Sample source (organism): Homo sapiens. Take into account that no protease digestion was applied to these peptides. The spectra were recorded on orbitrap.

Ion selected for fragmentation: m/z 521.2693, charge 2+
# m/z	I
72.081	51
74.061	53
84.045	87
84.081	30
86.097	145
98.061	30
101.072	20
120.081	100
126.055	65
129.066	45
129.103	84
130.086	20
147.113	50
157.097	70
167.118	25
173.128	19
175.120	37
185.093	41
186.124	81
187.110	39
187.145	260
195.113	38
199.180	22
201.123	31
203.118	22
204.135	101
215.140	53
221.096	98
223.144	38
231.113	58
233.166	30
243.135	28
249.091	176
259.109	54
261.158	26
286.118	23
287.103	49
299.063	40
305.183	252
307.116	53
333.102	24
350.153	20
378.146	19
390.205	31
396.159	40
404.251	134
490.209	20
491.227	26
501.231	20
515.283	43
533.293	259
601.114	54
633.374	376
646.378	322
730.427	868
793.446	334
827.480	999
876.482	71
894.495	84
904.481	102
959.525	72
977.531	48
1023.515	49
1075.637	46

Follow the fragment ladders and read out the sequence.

A precursor at m/z 521.2693 with charge 2+ means a neutral mass of 1040.524 Da.

Take water plus a proton (19.018) as the start and read the y series from the C-terminus:
y1 147.113: +128.095 = K
y2 204.135: +57.022 = G
y3 305.183: +101.048 = T
y4 404.251: +99.068 = V
y5 533.293: +129.042 = E
y6 646.378: +113.085 = L/I
y7 793.446: +147.068 = F
y8 894.495: +101.049 = T
How far from the last y ion to MH+? 147.04 = M(+15.99)

b series (read from the N-terminus; start 1.007, a proton):
b2 249.091: +248.084 = tentatively M(+15.99) + T, order unknown
b3 396.159: +147.068 = F

Match: M[Oxidation]TFLEVTGK, calculated mass 1040.521 Da. The masses do not tell L from I, so that choice is not read from the ladders.

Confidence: 99%
Identified fragments:
| m/z | ion |
|---|---|
| 72.081 | immonium V |
| 74.061 | immonium T |
| 84.045 | immonium E-H2O |
| 84.081 | immonium K-NH3 |
| 86.097 | immonium L/I |
| 120.081 | immonium F |
| 129.103 | y(1)-H2O |
| 130.086 | y(1)-NH3 |
| 147.113 | y(1) |
| 185.093 | b(2)-CH4SO |
| 186.124 | y(2)-H2O |
| 187.110 | y(2)-NH3 |
| 204.135 | y(2) |
| 221.096 | a(2) |
| 249.091 | b(2) |
| 305.183 | y(3) |
| 378.146 | b(3)-H2O |
| 390.205 | FLE internal |
| 396.159 | b(3) |
| 404.251 | y(4) |
| 515.283 | y(5)-H2O |
| 533.293 | y(5) |
| 646.378 | y(6) |
| 793.446 | y(7) |
| 876.482 | y(8)-H2O |
| 894.495 | y(8) |